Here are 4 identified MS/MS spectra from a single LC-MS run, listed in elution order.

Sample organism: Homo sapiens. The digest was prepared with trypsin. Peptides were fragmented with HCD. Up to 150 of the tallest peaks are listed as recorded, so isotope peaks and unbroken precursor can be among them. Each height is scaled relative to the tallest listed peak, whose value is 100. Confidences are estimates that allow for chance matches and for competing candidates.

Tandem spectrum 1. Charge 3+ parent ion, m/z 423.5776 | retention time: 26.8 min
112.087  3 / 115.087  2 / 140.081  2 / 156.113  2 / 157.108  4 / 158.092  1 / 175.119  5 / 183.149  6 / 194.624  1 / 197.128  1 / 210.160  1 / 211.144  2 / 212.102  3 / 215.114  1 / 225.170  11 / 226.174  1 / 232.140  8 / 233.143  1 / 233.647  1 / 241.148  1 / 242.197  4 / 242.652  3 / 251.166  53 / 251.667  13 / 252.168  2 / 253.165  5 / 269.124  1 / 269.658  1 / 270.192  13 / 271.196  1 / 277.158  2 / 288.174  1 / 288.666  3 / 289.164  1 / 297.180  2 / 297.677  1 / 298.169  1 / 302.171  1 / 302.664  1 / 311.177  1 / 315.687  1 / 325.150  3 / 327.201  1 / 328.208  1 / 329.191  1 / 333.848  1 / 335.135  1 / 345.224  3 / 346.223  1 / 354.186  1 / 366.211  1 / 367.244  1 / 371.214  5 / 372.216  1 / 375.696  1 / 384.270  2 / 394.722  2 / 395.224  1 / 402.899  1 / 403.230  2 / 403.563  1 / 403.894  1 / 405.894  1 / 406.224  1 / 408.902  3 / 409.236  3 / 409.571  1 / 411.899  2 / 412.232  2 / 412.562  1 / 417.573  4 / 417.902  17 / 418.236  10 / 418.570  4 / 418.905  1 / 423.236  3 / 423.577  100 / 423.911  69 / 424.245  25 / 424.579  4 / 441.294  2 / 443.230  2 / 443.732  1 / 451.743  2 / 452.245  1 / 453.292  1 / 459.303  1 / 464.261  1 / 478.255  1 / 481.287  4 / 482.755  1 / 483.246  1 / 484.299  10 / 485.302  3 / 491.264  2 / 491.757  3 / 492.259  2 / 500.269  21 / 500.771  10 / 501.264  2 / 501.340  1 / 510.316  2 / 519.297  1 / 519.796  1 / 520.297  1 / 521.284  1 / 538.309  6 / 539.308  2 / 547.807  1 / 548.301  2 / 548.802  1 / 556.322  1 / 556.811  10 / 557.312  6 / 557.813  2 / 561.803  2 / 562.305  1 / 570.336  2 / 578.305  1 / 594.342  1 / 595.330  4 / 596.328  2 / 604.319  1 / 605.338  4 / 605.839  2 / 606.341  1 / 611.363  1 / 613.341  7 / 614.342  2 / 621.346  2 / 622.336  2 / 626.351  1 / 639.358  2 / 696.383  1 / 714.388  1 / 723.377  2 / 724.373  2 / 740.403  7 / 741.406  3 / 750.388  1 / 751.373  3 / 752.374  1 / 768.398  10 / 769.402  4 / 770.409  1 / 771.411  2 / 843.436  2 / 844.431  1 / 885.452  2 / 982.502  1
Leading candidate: RLPNGTELRGR
Probability correct: 99%
Formula: C52H93N21O16; Explained intensity: 82%; Taxon: Homo sapiens; Neutral mass: 1267.711 Da; Residues the ladder does not order: none
Explained peaks:
  423.577 precursor^3+
  423.911 precursor^3+ isotope
  251.166 y4^2+
  424.245 precursor^3+ 2nd isotope
  500.269 y9^2+
  417.902 precursor-NH3^3+
  270.192 b2
  251.667 y4^2+ isotope
  768.398 b7
  500.771 y9^2+ isotope
  418.236 precursor-NH3^3+ isotope
  556.811 y10^2+
  484.299 y4-NH3
  232.140 y2
  740.403 a7
  613.341 y5-NH3
  538.309 b5
  183.149 LP-CO internal
  557.312 y10^2+ isotope
  371.214 y3-NH3
  253.165 b2-NH3
  175.119 y1
  242.197 a2
  157.108 y1-H2O
  769.402 b7 isotope
  481.287 b4
  424.579 precursor^3+ 3rd isotope
  418.570 precursor-NH3^3+ 2nd isotope
  417.573 precursor-H2O^3+
  112.087 imm R-NH3
  242.652 y4-NH3^2+
  491.757 y9-NH3^2+
  751.373 b7-NH3
  741.406 a7 isotope
  212.102 PN internal
  485.302 y4-NH3 isotope
  548.301 y10-NH3^2+
  614.342 y5-NH3 isotope
  621.346 b6-H2O
  539.308 b5 isotope
  557.813 y10^2+ 2nd isotope
  639.358 b6
  451.743 y8^2+
  443.230 y8-NH3^2+
  771.411 y7-NH3
  622.336 b6-NH3
  394.722 y7^2+
  492.259 y9-NH3^2+ isotope
  211.144 LP internal
  491.264 y9-H2O^2+
  252.168 y4^2+ 2nd isotope
  510.316 a5
  885.452 y8-NH3
  548.802 y10-NH3^2+ isotope
  271.196 b2 isotope
  311.177 b6-H2O^2+
  547.807 b10^2+
  519.297 b9^2+
  521.284 b5-NH3
  714.388 y6-NH3
  333.848 y9^3+
  215.114 y2-NH3
  752.374 b7-NH3 isotope
  269.658 b5^2+
  372.216 y3-NH3 isotope
  241.148 b4^2+
  395.224 y7^2+ isotope
  418.905 precursor-NH3^3+ 3rd isotope
  982.502 y9-NH3
  158.092 y1-NH3
  194.624 y3^2+
  453.292 a4
  770.409 b7 2nd isotope
  750.388 b7-H2O
  269.124 PNG internal
  611.363 a6
  519.796 b9^2+ isotope
  452.245 y8^2+ isotope
  366.211 y6^2+
  375.696 b7-H2O^2+
  443.732 y8-NH3^2+ isotope
  315.687 y5^2+
  464.261 b4-NH3
  233.143 y2 isotope
  367.244 b3

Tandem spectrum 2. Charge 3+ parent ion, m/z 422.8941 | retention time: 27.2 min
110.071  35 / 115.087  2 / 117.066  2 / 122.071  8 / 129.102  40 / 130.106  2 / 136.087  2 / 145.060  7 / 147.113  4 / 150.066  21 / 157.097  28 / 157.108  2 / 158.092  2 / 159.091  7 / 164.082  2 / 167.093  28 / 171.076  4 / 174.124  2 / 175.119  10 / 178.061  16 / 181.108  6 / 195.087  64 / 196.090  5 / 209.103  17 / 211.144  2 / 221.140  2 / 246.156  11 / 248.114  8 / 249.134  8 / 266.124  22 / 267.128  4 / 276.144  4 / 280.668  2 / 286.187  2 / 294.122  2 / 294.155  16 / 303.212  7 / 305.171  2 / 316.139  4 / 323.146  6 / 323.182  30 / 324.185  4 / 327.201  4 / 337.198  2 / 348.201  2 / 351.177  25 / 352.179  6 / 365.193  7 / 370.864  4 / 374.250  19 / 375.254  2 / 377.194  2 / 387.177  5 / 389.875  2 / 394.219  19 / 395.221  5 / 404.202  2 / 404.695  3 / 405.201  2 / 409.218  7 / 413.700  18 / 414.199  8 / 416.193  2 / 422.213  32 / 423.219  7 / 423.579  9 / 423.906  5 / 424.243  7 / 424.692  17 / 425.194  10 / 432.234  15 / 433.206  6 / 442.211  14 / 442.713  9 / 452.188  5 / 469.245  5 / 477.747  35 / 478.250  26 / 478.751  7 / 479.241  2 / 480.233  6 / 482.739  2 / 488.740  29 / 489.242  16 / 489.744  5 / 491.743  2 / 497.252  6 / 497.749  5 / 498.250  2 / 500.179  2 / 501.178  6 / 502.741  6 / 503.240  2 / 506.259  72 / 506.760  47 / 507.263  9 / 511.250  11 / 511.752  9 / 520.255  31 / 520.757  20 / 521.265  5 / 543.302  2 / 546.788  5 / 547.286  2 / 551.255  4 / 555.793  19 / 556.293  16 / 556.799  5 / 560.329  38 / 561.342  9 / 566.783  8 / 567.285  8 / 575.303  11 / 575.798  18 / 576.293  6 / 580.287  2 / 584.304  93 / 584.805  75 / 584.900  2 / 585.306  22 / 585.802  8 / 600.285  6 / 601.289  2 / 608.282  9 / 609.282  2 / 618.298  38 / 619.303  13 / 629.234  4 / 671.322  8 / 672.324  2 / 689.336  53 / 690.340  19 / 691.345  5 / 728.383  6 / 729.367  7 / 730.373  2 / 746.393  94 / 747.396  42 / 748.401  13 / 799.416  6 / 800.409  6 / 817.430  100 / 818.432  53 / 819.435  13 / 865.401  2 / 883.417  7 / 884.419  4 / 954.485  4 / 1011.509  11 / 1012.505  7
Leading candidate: VGVGHAGEWARK
Probability correct: 99%
Formula: C56H87N19O15; Explained intensity: 66%; Taxon: Homo sapiens; Neutral mass: 1265.660 Da; Residues the ladder does not order: G7-E8
Explained peaks:
  817.430 y7
  746.393 y6
  584.304 y11^2+
  584.805 y11^2+ isotope
  506.259 y9^2+
  195.087 GH internal
  689.336 b8-H2O
  818.432 y7 isotope
  506.760 y9^2+ isotope
  747.396 y6 isotope
  129.102 a2
  560.329 y4
  477.747 y8^2+
  110.071 imm H
  157.097 b2
  167.093 GH-CO internal
  478.250 y8^2+ isotope
  351.177 GVGH internal
  585.306 y11^2+ 2nd isotope
  266.124 GHA internal
  690.340 b8-H2O isotope
  555.793 y10^2+
  374.250 y3
  209.103 HA internal
  294.155 VGH internal
  556.293 y10^2+ isotope
  432.234 b5-H2O
  819.435 y7 2nd isotope
  748.401 y6 2nd isotope
  575.303 y11-H2O^2+
  1011.509 y9
  507.263 y9^2+ 2nd isotope
  159.091 imm W
  365.193 VGHA internal
  409.218 y7^2+
  303.212 y2
  1012.505 y9 isotope
  478.751 y8^2+ 2nd isotope
  729.367 y6-NH3
  352.179 GVGH internal isotope
  800.409 y7-NH3
  181.108 HA-CO internal
  799.416 y7-H2O
  497.252 y9-H2O^2+
  728.383 y6-H2O
  323.146 GHAG internal
  691.345 b8-H2O 2nd isotope
  546.788 y10-H2O^2+
  196.090 GH internal isotope
  556.799 y10^2+ 2nd isotope
  267.128 GHA internal isotope
  370.864 y10^3+
  147.113 y1
  954.485 y8
  543.302 y4-NH3
  482.739 b10^2+
  730.373 y6-NH3 isotope
  375.254 y3 isotope
  286.187 y2-NH3
  547.286 y10-H2O^2+ isotope
  280.668 y4^2+
  130.106 a2 isotope

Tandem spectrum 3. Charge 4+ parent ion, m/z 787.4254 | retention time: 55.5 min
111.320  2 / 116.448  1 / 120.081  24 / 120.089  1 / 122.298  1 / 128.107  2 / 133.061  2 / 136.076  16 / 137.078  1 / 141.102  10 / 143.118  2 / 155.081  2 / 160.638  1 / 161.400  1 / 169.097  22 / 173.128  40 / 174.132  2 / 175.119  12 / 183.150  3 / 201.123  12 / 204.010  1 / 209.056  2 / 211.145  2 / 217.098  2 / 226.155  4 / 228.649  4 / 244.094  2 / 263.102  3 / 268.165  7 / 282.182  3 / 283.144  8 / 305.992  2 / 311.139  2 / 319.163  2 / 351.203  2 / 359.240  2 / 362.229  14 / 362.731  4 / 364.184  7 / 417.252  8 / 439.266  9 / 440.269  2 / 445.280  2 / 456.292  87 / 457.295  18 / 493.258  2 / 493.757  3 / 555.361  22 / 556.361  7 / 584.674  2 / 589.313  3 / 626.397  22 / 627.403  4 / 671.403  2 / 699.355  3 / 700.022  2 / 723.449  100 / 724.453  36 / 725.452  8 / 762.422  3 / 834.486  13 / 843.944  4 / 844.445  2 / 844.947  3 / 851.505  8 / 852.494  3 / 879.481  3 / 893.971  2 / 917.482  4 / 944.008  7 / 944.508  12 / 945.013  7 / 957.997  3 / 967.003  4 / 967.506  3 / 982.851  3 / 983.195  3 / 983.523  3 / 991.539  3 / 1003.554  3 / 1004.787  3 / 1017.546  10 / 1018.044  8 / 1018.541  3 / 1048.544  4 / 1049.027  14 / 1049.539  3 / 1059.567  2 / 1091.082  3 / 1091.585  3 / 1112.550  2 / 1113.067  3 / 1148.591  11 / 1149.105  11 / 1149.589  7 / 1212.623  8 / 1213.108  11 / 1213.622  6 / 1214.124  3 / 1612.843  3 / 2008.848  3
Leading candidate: SIYFSSPKGHLTRLGLEFFDQPAVPLAR
Probability correct: 90%
Formula: C147H224N38O39; Explained intensity: 78%; Taxon: Homo sapiens; Neutral mass: 3145.672 Da; Residues the ladder does not order: S1-I2, F4-L16, L26-A27
Explained peaks:
  723.449 y7
  456.292 y4
  173.128 a2
  724.453 y7 isotope
  120.081 imm F
  626.397 y6
  169.097 PA internal
  555.361 y5
  457.295 y4 isotope
  136.076 imm Y
  362.229 y7^2+
  834.486 y8-NH3
  944.508 b17^2+ isotope
  201.123 b2
  175.119 y1
  1148.591 b20^2+
  141.102 PA-CO internal
  1017.546 b18^2+
  439.266 y4-NH3
  1018.044 b18^2+ isotope
  1212.623 b21^2+
  283.144 YF-CO internal
  725.452 y7 2nd isotope
  851.505 y8
  945.013 b17^2+ 2nd isotope
  364.184 b3
  268.165 PAV internal
  944.008 b17^2+
  556.361 y5 isotope
  627.403 y6 isotope
  226.155 PK internal
  362.731 y7^2+ isotope
  228.649 y4^2+
  1018.541 b18^2+ 2nd isotope
  1091.082 b19^2+
  282.182 PLA internal
  1091.585 b19^2+ isotope
  879.481 b16^2+
  982.851 y26^3+
  263.102 FD internal
  183.150 PL-CO internal
  311.139 YF internal
  359.240 y3
  244.094 DQ internal
  440.269 y4-NH3 isotope
  211.145 PL internal
  174.132 a2 isotope
  137.078 imm Y isotope

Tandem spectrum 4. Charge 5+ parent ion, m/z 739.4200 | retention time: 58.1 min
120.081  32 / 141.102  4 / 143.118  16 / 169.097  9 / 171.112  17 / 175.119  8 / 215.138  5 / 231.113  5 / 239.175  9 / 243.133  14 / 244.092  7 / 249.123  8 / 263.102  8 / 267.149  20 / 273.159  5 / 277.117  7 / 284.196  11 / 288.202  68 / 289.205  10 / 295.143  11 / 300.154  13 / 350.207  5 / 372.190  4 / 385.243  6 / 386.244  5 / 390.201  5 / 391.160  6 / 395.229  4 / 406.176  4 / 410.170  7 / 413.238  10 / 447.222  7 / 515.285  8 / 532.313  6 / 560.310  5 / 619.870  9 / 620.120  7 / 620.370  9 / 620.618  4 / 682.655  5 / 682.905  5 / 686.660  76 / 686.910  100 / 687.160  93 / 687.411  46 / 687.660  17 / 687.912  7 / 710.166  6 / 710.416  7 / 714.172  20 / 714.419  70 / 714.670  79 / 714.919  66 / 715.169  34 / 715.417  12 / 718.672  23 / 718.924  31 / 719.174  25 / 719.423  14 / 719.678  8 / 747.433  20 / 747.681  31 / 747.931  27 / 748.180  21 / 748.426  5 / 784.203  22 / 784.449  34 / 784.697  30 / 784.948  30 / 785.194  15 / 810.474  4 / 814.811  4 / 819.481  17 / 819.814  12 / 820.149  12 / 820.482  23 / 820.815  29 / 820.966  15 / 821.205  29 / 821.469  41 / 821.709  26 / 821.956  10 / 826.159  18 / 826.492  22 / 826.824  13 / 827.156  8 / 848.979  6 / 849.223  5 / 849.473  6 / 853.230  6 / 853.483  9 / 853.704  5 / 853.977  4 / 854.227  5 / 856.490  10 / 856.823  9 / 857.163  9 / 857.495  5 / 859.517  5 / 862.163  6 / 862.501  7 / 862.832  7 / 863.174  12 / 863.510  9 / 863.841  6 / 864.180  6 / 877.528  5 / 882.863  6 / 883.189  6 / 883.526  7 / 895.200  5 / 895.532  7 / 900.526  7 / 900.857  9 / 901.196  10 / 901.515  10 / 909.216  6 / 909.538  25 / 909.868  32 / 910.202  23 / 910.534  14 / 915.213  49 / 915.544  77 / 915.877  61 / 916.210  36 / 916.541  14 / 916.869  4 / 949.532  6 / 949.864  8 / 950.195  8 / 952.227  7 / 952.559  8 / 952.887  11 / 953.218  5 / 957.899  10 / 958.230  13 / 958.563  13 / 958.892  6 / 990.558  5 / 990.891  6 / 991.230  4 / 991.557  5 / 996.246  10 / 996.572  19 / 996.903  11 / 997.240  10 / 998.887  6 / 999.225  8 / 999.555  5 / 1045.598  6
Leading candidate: LGLEFFDQPAVPLARAFLGQVLVRRLPNGTELR
Probability correct: 90%
Formula: C170H274N48O44; Explained intensity: 24%; Taxon: Homo sapiens; Neutral mass: 3692.064 Da; Residues the ladder does not order: L1-G2, A10-V11, P12-E31
Explained peaks:
  915.544 y25^3+ isotope
  288.202 y2
  915.877 y25^3+ 2nd isotope
  915.213 y25^3+
  916.210 y25^3+ 3rd isotope
  120.081 imm F
  826.492 y22^3+ isotope
  996.572 y27^3+ isotope
  826.159 y22^3+
  171.112 b2
  143.118 a2
  826.824 y22^3+ 2nd isotope
  958.230 y26^3+ isotope
  958.563 y26^3+ 2nd isotope
  996.903 y27^3+ 2nd isotope
  284.196 b3
  957.899 y26^3+
  289.205 y2 isotope
  997.240 y27^3+ 3rd isotope
  413.238 b4
  996.246 y27^3+
  175.119 y1
  827.156 y22^3+ 3rd isotope
  385.243 a4
  958.892 y26^3+ 3rd isotope
  532.313 a5
  882.863 y24^3+
  560.310 b5
  395.229 b4-H2O